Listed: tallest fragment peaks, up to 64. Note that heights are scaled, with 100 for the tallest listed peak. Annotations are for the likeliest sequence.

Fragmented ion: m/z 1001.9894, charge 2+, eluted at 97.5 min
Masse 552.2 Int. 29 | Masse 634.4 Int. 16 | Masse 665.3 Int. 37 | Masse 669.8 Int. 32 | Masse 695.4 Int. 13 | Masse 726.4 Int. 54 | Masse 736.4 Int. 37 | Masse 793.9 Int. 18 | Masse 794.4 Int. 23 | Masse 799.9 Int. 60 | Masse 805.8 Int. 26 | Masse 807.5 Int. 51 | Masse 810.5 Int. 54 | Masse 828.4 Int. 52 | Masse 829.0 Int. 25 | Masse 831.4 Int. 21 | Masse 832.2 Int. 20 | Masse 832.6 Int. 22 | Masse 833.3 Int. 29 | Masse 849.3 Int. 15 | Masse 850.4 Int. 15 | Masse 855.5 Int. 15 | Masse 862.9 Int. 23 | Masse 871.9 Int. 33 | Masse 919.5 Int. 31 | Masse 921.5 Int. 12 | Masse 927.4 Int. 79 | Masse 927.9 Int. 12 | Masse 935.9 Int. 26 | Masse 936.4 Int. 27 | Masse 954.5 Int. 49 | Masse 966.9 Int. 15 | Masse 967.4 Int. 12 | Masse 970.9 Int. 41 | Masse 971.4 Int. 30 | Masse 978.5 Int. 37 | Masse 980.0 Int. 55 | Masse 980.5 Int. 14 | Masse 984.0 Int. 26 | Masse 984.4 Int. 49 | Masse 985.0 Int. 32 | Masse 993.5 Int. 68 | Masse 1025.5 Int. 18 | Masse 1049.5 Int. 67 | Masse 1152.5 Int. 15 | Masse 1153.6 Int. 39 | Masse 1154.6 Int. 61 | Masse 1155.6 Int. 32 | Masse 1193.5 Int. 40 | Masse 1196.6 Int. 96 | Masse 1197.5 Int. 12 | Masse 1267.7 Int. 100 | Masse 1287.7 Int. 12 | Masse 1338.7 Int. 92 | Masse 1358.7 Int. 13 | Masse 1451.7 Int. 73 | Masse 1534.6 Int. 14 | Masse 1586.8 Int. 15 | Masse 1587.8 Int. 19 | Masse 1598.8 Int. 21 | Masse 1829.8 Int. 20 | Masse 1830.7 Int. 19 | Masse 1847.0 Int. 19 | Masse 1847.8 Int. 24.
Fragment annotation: 552.2 y5 | 665.3 y6 | 736.4 y7 | 807.5 y8 | 954.5 y9 | 1025.5 y10 | 1193.5 y12 | 695.4 b4 | 810.5 b5 | 978.5 b7 | 1049.5 b8 | 1196.6 b9 | 1267.7 b10 | 1338.7 b11 | 1451.7 b12 | 1598.8 b13 | 993.5 prec-18^2+ | 1197.5 b9 isotope
Best candidate: (+304.21)-GFDADPAAFAALM(+15.99)GSEL [99%]
Chemical formula: C83[13C]7H136N18[15N]2O29S; Theoretical neutral mass: 2001.9678 Da; Error: -1.8 ppm; Matched intensity: 42%; Backbone bonds with an ion: 9 of 16; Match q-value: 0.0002; Protein: TerD domain-containing protein (KY5_5934c, A0A291QH69); Residues: 159-175; Species: Streptomyces formicae; Observed mass: 2001.964 Da; Residues whose order the peaks leave open: G1-A4, P6-A7, G14-L17

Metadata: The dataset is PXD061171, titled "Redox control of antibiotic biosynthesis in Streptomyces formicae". This sample is of Streptomyces formicae origin. The study examines how the formicamycin biosynthetic gene cluster in Streptomyces formicae is regulated by its pathway-specific regulators, including the redox-sensitive MarR-family repressor ForJ. Whole-cell proteomics compared wild type with a forJ deletion mutant grown on solid medium, using TMT16plex multiplexing with high-pH reversed-phase fractionation. Experimental condition: material: whole-cell biomass; medium: SFM agar; time: 5 days growth. The digestion used trypsin. The instrument was Orbitrap Eclipse, and the fragmentation method was CID. Fragments were measured at unit resolution, so match them within 0.5 m/z.